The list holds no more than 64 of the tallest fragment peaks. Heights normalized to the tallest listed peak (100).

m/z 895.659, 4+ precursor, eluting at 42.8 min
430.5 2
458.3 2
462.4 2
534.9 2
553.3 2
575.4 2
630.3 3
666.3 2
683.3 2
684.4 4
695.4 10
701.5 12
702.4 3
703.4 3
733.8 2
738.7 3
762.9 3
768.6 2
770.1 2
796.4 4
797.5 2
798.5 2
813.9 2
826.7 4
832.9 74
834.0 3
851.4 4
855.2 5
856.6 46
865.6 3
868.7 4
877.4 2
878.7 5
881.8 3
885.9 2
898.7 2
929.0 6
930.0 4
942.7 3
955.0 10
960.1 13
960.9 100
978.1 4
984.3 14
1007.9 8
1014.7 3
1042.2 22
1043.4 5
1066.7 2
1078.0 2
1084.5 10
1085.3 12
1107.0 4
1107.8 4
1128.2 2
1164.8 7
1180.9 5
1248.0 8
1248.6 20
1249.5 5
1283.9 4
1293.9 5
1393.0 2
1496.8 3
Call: AQETEAAPSQAPADEPEPESAAAQSQEN[Deamidated]QDTRPK
Estimated confidence: 15%
Competing matches: AQETEAAPSQAPADEPEPESAAAQSQENQDTRPK isolated at M+1, 5%; AQETEAAPSQAPADEPEPESAAAQ[Deamidated]SQENQDTRPK, 5%; AQETEAAPSQAPADEPEPESAAAQSQ[Deamidated]ENQDTRPK, 5%
Neutral mass: 3578.607 Da
Explained peaks, assuming the first:
430.5 2 none
458.3 2 none
462.4 2 none
534.9 2 none
553.3 2 none
575.4 2 none
630.3 3 b6
666.3 2 y11++
683.3 2 none
684.4 4 none
695.4 10 y19+++
701.5 12 b7
702.4 3 b7 iso1
703.4 3 none
733.8 2 none
738.7 3 none
762.9 3 none
768.6 2 none
770.1 2 none
796.4 4 none
797.5 2 none
798.5 2 none
813.9 2 none
826.7 4 none
832.9 74 y23+++
834.0 3 none
851.4 4 none
855.2 5 none
856.6 46 y24+++
865.6 3 none
868.7 4 none
877.4 2 none
878.7 5 none
881.8 3 none
885.9 2 none
898.7 2 none
929.0 6 none
930.0 4 none
942.7 3 none
955.0 10 none
960.1 13 none
960.9 100 y27+++
978.1 4 none
984.3 14 y28+++
1007.9 8 y29+++
1014.7 3 none
1042.2 22 y19++
1043.4 5 none
1066.7 2 none
1078.0 2 none
1084.5 10 b11
1085.3 12 none
1107.0 4 y20++
1107.8 4 none
1128.2 2 none
1164.8 7 none
1180.9 5 none
1248.0 8 none
1248.6 20 y23++
1249.5 5 none
1283.9 4 none
1293.9 5 none
1393.0 2 none
1496.8 3 b15

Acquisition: Origin (species): Homo sapiens. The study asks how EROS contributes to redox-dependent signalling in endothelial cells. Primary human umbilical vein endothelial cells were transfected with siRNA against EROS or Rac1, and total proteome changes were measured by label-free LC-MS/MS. Recorded for this sample: strain: HUVEC; material: cells. Enzyme used for proteolysis: trypsin. Which instrument and fragmentation? LTQ Orbitrap Elite and CID. Fragment tolerance: 0.5 m/z.